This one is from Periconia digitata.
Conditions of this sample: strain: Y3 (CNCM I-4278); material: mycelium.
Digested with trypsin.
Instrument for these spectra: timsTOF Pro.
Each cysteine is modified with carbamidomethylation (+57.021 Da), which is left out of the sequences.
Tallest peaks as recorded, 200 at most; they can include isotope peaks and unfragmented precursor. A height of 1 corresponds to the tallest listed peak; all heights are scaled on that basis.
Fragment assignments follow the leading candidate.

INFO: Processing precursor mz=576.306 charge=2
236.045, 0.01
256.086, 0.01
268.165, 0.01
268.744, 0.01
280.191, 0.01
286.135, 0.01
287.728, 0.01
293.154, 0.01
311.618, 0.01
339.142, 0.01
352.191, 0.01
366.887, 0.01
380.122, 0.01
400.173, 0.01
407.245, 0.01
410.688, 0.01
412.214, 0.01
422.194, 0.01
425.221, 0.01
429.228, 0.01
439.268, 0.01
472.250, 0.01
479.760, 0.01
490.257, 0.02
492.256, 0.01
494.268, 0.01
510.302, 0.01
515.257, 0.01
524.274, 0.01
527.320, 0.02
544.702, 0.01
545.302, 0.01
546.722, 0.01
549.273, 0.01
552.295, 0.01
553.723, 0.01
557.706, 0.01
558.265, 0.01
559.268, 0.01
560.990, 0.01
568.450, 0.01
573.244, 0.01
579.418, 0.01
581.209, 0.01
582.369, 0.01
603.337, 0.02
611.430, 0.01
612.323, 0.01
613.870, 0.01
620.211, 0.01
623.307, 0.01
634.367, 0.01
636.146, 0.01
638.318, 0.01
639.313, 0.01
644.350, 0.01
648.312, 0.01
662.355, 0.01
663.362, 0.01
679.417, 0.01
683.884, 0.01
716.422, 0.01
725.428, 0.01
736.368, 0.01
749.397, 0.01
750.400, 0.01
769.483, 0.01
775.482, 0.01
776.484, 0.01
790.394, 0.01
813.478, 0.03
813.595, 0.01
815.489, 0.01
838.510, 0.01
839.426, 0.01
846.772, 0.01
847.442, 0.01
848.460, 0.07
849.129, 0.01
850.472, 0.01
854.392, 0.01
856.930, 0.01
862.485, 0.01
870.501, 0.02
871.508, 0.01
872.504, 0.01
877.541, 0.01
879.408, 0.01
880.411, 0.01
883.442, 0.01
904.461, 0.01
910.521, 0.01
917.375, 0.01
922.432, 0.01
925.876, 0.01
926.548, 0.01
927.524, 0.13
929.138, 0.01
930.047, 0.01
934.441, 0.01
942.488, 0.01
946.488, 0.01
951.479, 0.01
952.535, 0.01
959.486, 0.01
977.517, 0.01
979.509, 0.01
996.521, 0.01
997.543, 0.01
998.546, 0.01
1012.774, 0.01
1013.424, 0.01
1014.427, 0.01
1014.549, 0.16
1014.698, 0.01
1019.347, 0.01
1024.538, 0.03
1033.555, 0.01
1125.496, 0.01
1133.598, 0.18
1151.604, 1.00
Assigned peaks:
1151.604: prec
1014.549: y10
927.524: y9
813.478: y7
870.501: y8
603.337: y5
490.257: y4
977.517: b10
749.397: b8
549.273: b6
634.367: a7
871.508: y8 isotope
339.142: b4
407.245: y7^2
750.400: b8 isotope
997.543: y10-NH3
862.485: b9
662.355: b7
959.486: b10-H2O
268.165: int(GPL)
644.350: b7-H2O
716.422: y6
472.250: y4-H2O
998.546: y10-NH3 isotope
872.504: y8 2nd isotope
Candidates, best first: {"HSGGPLISLDR": "99%"}
Calculated monoisotopic mass: 1150.6095 Da; Explained intensity: 70%; Protein: Clathrin heavy chain (PDIGIT_LOCUS14676, A0A9W4XRF2); Protein's organism: Periconia digitata; Precursor neutral mass: 1150.597 Da; Residues the ladder does not order: none